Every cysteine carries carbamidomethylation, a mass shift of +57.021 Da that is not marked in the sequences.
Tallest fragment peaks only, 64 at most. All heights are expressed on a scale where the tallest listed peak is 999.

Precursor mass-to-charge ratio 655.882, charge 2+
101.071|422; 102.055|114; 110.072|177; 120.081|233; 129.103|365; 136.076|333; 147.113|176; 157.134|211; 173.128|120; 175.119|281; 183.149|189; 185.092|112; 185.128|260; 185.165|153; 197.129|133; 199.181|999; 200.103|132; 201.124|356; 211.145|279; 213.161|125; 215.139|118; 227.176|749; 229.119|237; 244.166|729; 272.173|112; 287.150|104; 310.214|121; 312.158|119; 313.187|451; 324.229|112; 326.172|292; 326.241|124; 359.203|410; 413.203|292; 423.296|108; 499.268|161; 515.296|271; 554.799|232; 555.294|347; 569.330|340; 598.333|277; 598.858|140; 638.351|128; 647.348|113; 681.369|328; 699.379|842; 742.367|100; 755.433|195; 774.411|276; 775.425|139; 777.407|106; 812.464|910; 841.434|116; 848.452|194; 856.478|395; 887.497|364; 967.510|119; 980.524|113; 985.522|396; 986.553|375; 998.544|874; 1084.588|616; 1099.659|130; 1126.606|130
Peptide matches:
* IIVETVSPIDPK	weak, 50%
* ILVETVSPIDPK	weak, 50%
Fragment assignments (first sequence): y(1) = 147.113; y(2) = 244.166; y(5) = 569.330; y(7) = 755.433; y(8) = 856.478; y(9) = 985.522; y(10) = 1084.588; b(2) = 227.176; b(3) = 326.241; y(1)-H2O = 129.103; y(6)-H2O = 638.351; y(9)-H2O = 967.510; a(2) = 199.181; internal PID = 326.172; internal SPID = 413.203; immonium E = 102.055

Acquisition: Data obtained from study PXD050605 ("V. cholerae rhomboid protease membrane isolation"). Organism of origin: Vibrio cholerae O1 biovar El Tor str. N16961. Recorded for this sample: strain: N16961; material: membrane fraction; fraction: gel band 10. Protein digestion was performed with trypsin. Data acquired on Orbitrap Fusion Lumos.